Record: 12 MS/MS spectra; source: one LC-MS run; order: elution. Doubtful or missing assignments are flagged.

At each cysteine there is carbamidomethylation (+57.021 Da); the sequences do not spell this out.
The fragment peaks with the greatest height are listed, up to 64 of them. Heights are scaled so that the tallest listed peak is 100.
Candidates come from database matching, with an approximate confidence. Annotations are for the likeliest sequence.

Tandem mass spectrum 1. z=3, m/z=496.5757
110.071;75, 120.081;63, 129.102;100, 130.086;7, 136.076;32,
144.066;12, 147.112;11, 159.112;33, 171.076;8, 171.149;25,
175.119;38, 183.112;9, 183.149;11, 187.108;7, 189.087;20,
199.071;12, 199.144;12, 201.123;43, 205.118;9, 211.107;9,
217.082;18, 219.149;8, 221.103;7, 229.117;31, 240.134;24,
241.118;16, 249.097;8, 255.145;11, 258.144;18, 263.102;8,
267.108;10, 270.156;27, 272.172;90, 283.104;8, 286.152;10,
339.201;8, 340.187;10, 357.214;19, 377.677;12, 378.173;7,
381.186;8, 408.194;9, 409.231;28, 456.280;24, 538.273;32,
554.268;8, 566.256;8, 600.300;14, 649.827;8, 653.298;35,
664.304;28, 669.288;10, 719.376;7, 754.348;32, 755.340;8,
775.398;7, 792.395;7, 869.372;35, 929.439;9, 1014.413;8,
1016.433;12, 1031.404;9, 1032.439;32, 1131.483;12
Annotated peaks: none
Peptide: unknown

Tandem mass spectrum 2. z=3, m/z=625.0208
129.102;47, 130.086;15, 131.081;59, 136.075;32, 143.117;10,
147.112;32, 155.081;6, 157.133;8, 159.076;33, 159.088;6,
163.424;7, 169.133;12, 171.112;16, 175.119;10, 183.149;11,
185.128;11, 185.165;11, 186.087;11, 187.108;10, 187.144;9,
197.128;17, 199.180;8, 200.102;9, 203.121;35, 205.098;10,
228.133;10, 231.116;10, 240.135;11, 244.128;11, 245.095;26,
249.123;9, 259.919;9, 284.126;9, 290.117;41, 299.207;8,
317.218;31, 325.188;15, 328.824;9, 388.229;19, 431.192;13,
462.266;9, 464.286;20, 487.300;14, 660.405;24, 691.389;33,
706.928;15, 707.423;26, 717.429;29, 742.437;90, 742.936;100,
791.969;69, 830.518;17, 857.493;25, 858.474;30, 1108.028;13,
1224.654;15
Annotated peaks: y1 = 147.112 | y3 = 317.218 | y4 = 464.286 | y6 = 660.405 | y7 = 717.429 | y8 = 830.518 | y13^2+ = 706.928 | y14^2+ = 742.437 | y15^2+ = 791.969 | y16^2+ = 857.493 | b2 = 159.076 | b3 = 290.117 | y1-H2O = 129.102 | y1-NH3 = 130.086 | y3-H2O = 299.207 | a2 = 131.081 | internal VA-CO = 143.117 | internal GP = 155.081 | internal AL-CO = 157.133 | internal PV-CO = 169.133 | internal VA = 171.112 | internal AL = 185.128 | internal PV = 197.128 | internal MV-CO = 203.121 | internal FG = 205.098 | internal MV = 231.116 | y14^2+ iso1 = 742.936
Peptide: SAMVALREPSLGPVFGIK picked at isotope +1 [99%]

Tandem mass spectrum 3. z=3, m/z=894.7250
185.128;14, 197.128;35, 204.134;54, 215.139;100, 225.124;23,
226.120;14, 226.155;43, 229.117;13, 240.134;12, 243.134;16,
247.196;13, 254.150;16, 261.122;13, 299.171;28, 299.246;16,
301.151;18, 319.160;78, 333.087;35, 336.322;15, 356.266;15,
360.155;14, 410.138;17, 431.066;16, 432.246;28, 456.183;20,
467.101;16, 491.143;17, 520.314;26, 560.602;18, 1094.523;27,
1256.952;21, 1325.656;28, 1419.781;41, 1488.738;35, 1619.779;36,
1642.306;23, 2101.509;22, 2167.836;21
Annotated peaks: y2 = 204.134 | y3 = 319.160 | y4 = 432.246 | y12 = 1325.656 | y13 = 1488.738 | y14 = 1619.779 | b2 = 243.134 | y3-H2O = 301.151 | b2-H2O = 225.124 | a2 = 215.139 | internal DI = 229.117 | internal GCD = 333.087 | internal MYD = 410.138 | internal DMED = 491.143
Peptide: ELGCDMEDIMYDAKDTSYILN(deam)GK [90%]

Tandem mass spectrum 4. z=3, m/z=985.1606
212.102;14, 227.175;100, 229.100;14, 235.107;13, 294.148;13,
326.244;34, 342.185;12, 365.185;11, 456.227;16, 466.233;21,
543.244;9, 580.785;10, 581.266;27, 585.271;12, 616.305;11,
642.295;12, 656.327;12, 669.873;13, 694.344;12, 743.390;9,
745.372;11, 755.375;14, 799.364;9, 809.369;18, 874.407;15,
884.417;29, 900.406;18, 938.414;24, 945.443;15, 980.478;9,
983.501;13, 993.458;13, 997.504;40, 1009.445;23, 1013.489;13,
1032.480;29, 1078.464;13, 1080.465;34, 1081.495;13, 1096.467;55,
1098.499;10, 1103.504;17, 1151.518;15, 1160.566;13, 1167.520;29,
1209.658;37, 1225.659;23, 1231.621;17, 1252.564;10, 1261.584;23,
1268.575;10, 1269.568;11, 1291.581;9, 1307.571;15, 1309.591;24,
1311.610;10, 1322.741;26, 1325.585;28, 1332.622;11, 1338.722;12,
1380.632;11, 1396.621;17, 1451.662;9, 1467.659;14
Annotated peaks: y2 = 294.148 | y3 = 365.185 | y4 = 466.233 | y5 = 581.266 | y6 = 694.344 | y7 = 809.369 | y8 = 938.414 | y9 = 1009.445 | y10 = 1096.467 | y11 = 1167.520 | y12 = 1268.575 | y13 = 1325.585 | y14 = 1396.621 | y15 = 1467.659 | y19^2+ = 993.458 | b2 = 227.175 | b3 = 326.244 | b11 = 1209.658 | b12 = 1322.741 | y7-CH4SO = 745.372 | y10-CH4SO = 1032.480 | y10-H2O = 1078.464 | y13-CH4SO = 1261.584 | y13-H2O = 1307.571 | y14-CH4SO = 1332.622 | internal PM = 229.100 | internal YA = 235.107 | internal PMI = 342.185 | internal PMIN = 456.227 | internal PMINE = 585.271 | internal PMINEG = 642.295 | y12 iso1 = 1269.568
Peptide: ILVPMINEGIEIYAAGTASAEDIDTAM(ox)K picked at isotope +1 [99%]

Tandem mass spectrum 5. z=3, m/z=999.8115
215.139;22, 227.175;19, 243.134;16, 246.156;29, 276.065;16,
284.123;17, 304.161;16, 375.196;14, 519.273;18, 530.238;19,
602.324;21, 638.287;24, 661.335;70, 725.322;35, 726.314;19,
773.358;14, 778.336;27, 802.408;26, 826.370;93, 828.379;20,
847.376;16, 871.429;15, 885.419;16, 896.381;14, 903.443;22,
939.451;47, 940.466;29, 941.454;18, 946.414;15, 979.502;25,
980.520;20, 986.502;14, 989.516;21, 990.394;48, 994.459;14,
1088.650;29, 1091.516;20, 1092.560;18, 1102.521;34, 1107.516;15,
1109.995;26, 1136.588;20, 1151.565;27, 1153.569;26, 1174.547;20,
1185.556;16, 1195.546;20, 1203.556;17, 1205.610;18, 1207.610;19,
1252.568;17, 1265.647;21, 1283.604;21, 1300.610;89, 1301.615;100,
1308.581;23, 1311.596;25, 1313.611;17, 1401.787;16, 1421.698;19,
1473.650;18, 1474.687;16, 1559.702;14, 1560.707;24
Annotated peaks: y2 = 246.156 | y5 = 638.287 | y6 = 725.322 | y7 = 826.370 | y8 = 939.451 | y9 = 1102.521 | y10 = 1203.556 | y11 = 1300.610 | y14 = 1559.702 | b7 = 773.358 | b11 = 1205.610 | y10-H2O = 1185.556 | y11-NH3 = 1283.604 | y11 iso1 = 1301.615 | y14 iso1 = 1560.707
Peptide: GYNPVNQIVGYVMSGDPTYITSYNDAR picked at isotope +3 [90%]

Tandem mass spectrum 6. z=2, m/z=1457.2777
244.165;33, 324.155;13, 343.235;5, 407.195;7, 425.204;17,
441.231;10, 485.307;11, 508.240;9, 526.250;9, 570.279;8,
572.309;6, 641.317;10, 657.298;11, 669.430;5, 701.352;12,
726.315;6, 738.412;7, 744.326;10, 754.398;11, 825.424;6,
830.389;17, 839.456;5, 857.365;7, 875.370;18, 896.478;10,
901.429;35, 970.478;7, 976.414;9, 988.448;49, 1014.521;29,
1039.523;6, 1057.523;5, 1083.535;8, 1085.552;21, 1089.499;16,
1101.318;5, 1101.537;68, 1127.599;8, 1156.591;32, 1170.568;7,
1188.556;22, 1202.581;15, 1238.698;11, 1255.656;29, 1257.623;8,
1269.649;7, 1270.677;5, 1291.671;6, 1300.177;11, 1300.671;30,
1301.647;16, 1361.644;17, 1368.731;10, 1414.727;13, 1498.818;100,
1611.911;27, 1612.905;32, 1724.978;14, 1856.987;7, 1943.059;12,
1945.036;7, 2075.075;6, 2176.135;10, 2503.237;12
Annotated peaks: y2 = 244.165 | y3 = 343.235 | y5 = 485.307 | y7 = 669.430 | y12 = 1238.698 | y14 = 1498.818 | y15 = 1611.911 | y16 = 1724.978 | y18 = 1943.059 | y24^2+ = 1300.177 | b7 = 738.412 | b8 = 839.456 | b9 = 970.478 | b10 = 1057.523 | b11 = 1188.556 | b12 = 1301.647 | b13 = 1414.727 | y24-NH3^2+ = 1291.671 | b10-H2O = 1039.523 | b11-H2O = 1170.568 | internal PPE = 324.155 | internal TPPE = 425.204 | internal PTLE = 441.231 | internal PPETT = 526.250 | internal PTLEE = 570.279 | internal PYPTL = 572.309 | internal PTLEEA = 641.317 | internal PYPTLE = 701.352 | y24^2+ iso1 = 1300.671 | y15 iso1 = 1612.905
Peptide: VITPPETTMSMIIPYPTLEEAIAAVPK picked at isotope +1 [99%]

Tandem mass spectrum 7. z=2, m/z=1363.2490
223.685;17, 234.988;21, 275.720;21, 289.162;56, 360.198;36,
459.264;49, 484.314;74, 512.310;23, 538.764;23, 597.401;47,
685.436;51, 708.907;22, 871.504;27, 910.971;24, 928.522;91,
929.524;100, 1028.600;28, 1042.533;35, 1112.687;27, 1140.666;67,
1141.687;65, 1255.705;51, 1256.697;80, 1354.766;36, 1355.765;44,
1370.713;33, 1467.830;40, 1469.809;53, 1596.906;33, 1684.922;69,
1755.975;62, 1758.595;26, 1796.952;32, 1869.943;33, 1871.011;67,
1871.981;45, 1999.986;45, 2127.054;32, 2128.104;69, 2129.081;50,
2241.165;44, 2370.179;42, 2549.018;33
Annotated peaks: y3 = 289.162 | y4 = 360.198 | y5 = 459.264 | y7 = 685.436 | y9 = 871.504 | y10 = 928.522 | y12 = 1140.666 | y13 = 1255.705 | y14 = 1354.766 | y15 = 1467.830 | y16 = 1596.906 | y21 = 2128.104 | y22 = 2241.165 | y23 = 2370.179 | b4 = 484.314 | b5 = 597.401 | b12 = 1370.713 | b16 = 1796.952 | y10 iso1 = 929.524 | y13 iso1 = 1256.697 | y14 iso1 = 1355.765
Peptide: LIKEIQ(deam)EDASELVDLVGADIIVAGGR picked at isotope +1 [90%]

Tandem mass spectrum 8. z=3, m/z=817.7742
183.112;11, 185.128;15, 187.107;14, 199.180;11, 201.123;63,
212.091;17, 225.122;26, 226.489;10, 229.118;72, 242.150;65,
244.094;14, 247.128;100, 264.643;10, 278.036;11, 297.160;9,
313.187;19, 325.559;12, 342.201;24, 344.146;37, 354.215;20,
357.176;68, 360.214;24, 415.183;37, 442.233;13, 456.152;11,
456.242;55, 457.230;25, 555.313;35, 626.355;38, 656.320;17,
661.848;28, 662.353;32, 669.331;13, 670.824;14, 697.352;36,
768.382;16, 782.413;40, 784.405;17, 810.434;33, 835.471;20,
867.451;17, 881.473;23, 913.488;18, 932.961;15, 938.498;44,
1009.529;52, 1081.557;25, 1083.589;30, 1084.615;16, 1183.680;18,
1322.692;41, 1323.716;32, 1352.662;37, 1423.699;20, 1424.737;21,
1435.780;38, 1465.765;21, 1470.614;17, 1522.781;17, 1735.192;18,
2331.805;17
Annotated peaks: y2 = 247.128 | y3 = 360.214 | b2 = 242.150 | b3 = 357.176 | b4 = 456.242 | b5 = 555.313 | b6 = 626.355 | b12 = 1322.692 | b12^2+ = 661.848 | b13 = 1435.780 | b14^2+ = 782.413 | y2-H2O = 229.118 | y3-H2O = 342.201 | b2-NH3 = 225.122 | internal LQA = 313.187 | internal EDV = 344.146 | internal PQK = 354.215 | internal AIDD = 415.183 | internal EDVL = 457.230 | internal PQKEDV = 697.352 | b12^2+ iso1 = 662.353
Peptide: LQDVVAPQKEDVLQAIDDLLDL picked at isotope +1 [90%]

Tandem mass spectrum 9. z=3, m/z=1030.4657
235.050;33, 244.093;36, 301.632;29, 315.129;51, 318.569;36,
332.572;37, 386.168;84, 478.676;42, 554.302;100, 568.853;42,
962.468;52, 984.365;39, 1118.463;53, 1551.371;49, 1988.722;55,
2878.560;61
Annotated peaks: y4 = 554.302 | b3 = 315.129 | b4 = 386.168
Peptide: NAEAITQQIVDQFYAM(ox)FDAMDDPYFK picked at isotope +2 [35%]; or NAEAITQQIVDQFYAMFDAM(ox)DDPYFK picked at isotope +2 [25%]; or other [40%]

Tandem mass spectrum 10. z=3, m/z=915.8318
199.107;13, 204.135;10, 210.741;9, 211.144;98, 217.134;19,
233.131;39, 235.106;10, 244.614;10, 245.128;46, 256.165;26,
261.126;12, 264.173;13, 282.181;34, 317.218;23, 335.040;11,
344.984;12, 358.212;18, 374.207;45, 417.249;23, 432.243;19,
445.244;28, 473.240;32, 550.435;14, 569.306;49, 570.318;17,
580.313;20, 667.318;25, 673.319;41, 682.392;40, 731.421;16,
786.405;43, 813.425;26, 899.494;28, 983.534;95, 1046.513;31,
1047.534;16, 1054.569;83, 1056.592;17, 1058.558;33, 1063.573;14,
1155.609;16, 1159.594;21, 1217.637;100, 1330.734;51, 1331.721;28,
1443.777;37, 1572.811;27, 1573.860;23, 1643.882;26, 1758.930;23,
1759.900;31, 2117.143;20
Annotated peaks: y2 = 204.135 | y3 = 317.218 | y4 = 432.243 | y5 = 569.306 | y6 = 682.392 | y7 = 813.425 | y9 = 983.534 | y10 = 1054.569 | y11 = 1217.637 | y12 = 1330.734 | y13 = 1443.777 | y15 = 1643.882 | y16 = 1758.930 | y19^2+ = 1058.558 | b3 = 256.165 | internal PL = 211.144 | internal PF-CO = 217.134 | internal YA = 235.106 | internal PF = 245.128 | internal IAP = 282.181 | internal PFI = 358.212 | internal PLY = 374.207 | internal APLY = 445.244 | internal PFID = 473.240 | internal PFIDAE = 673.319
Peptide: AIAPLYPFIDAELLYAGIMLHDLGK picked at isotope +1 [99%]

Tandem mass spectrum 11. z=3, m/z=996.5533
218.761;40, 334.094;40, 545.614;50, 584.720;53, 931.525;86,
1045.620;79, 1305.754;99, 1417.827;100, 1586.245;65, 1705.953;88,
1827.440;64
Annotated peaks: y8 = 931.525 | y12 = 1417.827 | y15 = 1705.953
Peptide: AAIDLVELLGGEVCGALFLIELTDLKGR picked at isotope +2 [60%]; or other [40%]

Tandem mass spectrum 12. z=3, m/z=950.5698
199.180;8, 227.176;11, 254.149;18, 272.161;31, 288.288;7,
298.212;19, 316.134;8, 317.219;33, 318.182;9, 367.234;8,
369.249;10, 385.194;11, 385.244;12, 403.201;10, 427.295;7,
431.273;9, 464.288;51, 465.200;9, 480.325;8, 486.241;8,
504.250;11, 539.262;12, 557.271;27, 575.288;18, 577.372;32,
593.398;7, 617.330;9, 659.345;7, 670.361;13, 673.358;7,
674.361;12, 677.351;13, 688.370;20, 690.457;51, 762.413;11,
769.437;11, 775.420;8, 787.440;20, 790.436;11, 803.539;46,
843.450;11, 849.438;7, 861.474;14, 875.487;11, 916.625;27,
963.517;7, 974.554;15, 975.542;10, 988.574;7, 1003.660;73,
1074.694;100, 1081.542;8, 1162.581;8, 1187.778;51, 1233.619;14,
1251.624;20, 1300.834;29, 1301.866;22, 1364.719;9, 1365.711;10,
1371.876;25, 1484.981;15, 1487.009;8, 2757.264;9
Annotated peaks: y3 = 317.219 | y4 = 464.288 | y5 = 577.372 | y6 = 690.457 | y7 = 803.539 | y8 = 916.625 | y9 = 1003.660 | y10 = 1074.694 | y11 = 1187.778 | y14 = 1484.981 | b3 = 272.161 | b4 = 403.201 | b5 = 504.250 | b6 = 575.288 | b7 = 688.370 | b8 = 787.440 | b12 = 1251.624 | b13 = 1364.719 | b3-H2O = 254.149 | b4-H2O = 385.194 | b5-H2O = 486.241 | b6-H2O = 557.271 | b7-H2O = 670.361 | b8-H2O = 769.437 | b11-H2O = 1162.581 | b12-H2O = 1233.619 | internal IL-CO = 199.180 | internal IL = 227.176 | internal AIL = 298.212 | internal LFG = 318.182 | internal AILA = 369.249 | internal TALV = 385.244 | internal SILL = 427.295 | internal ETYA = 465.200 | b13 iso1 = 1365.711
Peptide: GITMTALVETYAILALLASILLLFGIK picked at isotope +1 [99%]

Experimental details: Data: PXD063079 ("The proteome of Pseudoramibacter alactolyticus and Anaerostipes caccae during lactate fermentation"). Species listed for the study: Anaerostipes caccae and Pseudoramibacter alactolyticus. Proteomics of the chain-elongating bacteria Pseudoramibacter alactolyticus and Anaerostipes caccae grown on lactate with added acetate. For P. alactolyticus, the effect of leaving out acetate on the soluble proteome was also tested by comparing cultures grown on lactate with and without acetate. Experimental condition: material: cells; time: mid-exponential phase. Enzyme used for proteolysis: trypsin. The fragmentation method was HCD, and the measurements were made on Q Exactive.